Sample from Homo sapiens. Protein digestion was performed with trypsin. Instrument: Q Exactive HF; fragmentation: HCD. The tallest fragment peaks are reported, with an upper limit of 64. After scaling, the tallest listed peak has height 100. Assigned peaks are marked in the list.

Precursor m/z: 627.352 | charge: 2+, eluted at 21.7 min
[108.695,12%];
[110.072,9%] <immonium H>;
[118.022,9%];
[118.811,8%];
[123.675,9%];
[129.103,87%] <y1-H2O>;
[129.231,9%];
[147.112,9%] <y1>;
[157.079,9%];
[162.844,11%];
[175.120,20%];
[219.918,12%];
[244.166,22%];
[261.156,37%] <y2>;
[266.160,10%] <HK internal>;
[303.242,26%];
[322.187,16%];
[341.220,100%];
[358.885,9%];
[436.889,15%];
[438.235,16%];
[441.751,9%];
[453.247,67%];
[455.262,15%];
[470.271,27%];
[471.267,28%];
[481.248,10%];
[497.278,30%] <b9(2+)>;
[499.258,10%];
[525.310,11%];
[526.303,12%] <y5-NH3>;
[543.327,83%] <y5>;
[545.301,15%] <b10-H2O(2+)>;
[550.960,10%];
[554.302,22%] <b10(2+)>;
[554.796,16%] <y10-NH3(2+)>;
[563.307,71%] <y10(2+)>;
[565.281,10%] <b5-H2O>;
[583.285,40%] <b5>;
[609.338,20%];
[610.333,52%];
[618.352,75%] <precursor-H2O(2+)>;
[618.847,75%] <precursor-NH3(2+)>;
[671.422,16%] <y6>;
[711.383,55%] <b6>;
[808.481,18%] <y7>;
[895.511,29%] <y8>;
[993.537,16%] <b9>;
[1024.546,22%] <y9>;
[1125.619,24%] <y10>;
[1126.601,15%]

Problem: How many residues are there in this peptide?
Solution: It contains 11 residues.

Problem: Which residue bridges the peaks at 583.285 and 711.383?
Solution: gap=128.098; residue=lysine (K); residue mass=128.095

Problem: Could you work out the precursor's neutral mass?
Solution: Applying (m/z − 1.00728) × 2 yields 1252.689 Da.

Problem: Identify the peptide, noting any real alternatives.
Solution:
1. KTESHKPGKNK: 99%

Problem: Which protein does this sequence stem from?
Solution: Histone H2A type 2-B (H2AC21, Q8IUE6), residues 120 to 130.

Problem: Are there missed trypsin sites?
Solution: The missed-cleavage count is 2, with no cut after K1 and K9.